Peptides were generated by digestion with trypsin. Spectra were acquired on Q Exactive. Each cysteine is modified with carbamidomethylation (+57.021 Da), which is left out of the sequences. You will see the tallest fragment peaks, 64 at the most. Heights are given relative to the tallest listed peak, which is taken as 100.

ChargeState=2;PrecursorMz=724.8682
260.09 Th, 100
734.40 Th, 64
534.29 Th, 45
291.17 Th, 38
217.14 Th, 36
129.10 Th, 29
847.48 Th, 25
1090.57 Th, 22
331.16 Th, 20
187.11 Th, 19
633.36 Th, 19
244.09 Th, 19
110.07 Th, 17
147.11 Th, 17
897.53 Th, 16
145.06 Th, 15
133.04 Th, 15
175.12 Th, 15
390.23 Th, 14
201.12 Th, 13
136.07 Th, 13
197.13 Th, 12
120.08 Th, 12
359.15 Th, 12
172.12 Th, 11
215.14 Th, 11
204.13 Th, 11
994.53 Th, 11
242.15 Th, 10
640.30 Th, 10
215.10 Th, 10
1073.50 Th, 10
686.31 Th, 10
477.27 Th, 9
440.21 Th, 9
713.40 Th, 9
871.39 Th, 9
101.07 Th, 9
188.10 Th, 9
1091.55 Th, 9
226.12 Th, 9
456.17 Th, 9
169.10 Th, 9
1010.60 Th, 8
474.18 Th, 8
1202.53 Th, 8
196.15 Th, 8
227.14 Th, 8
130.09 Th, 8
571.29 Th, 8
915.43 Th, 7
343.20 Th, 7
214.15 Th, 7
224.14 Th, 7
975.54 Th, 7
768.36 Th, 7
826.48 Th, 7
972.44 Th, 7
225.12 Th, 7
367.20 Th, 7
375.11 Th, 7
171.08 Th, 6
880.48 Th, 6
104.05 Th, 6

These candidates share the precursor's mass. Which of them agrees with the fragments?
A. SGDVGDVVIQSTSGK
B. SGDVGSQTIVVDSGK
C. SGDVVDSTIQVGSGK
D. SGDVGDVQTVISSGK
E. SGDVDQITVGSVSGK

Option E, SGDVDQITVGSVSGK. b and y ions matched to peaks: 7 for A, 7 for B, 7 for C, 7 for D and 15 for E.

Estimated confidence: confident, 99%
Peak assignments:
101.07,Q immonium
129.10,y1-H2O
130.09,y1-NH3
145.06,b2
147.11,y1
187.11,y2-NH3
197.13,internal IT-H2O
201.12,internal TV
204.13,y2
214.15,internal QI-CO
215.10,internal DV
215.14,internal IT
242.15,internal QI
244.09,internal DQ
260.09,b3
291.17,y3
331.16,a4
359.15,b4
390.23,y4
456.17,b5-H2O
474.18,b5
477.27,y5
534.29,y6
633.36,y7
734.40,y8
847.48,y9
975.54,y10
1090.57,y11